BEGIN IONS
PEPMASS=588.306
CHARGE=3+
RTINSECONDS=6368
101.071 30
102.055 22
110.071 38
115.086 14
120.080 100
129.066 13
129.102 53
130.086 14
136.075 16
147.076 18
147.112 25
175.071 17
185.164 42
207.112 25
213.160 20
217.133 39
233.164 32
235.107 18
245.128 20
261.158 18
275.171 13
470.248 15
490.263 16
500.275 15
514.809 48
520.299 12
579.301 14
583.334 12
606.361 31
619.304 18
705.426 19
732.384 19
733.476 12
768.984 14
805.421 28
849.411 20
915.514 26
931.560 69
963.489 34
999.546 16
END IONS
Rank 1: SFVMADIPGIIEGASAGK
Confidence in the match: 90%
Chemical formula: C78H127N19O25S
Monoisotopic mass: 1761.8971 Da
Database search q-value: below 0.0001
Measured neutral mass: 1761.896 Da
Order not fixed by the main ion series: S1-F2, V3-I7, P8-I10, G13-S15, A16-G17
Interpreted peaks:
120.080 imm F
129.102 y1-H2O+
147.112 y1+
207.112 a2+
102.055 imm E
732.384 y8+
235.107 b2+
619.304 y7+
999.546 y11+
490.263 y6+
500.275 y11++
130.086 y1-NH3+
275.171 y3+

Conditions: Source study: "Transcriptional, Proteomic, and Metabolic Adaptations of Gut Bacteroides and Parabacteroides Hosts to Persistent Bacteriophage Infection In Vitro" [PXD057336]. The peptides come from proteins digested with trypsin. MS/MS on Orbitrap Exploris 480, fragmentation by HCD.